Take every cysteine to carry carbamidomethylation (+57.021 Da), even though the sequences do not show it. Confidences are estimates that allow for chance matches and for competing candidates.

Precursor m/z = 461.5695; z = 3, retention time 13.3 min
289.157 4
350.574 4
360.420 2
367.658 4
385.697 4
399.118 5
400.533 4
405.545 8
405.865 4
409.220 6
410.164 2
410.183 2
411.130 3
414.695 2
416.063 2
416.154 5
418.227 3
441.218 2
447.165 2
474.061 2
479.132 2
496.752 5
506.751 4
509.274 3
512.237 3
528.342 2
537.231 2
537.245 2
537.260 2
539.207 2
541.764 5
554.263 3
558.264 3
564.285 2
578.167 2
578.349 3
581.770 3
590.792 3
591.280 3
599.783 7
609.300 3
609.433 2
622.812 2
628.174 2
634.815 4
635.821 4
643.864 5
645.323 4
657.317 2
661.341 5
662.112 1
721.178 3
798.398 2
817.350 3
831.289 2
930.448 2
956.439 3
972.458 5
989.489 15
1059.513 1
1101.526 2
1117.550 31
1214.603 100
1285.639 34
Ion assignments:
y(4) 564.285
y(5) +P 661.341
y(6) 2+ +R 409.220
y(8) +GD 989.489
y(9) +Q 1117.550
y(10) +P 1214.603
y(11) +A 1285.639
y(8)-NH3 972.458
y(11)-NH3 2+ 634.815
int. PQGDR 554.263
Possible peptides:
#1 PAPQGDRPFNQR (99%)
Mods: none; Formula: C59H91N21O18; Mass error: +1.1 ppm; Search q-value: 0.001; Protein: Translation initiation factor IF-2 (infB, Q9AC25); Organism: Caulobacter vibrioides; Neutral mass: 1381.687 Da; Residues whose order the peaks leave open: G5-D6, F9-R12

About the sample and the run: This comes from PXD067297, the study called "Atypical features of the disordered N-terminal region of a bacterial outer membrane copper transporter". Sampled organism(s): Caulobacter vibrioides NA1000. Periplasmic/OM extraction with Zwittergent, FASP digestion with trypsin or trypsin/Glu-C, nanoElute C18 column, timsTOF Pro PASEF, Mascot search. Sample conditions: strain: NA1000; medium: PYE. Protease for the digest: trypsin. Instrument for these spectra: timsTOF Pro.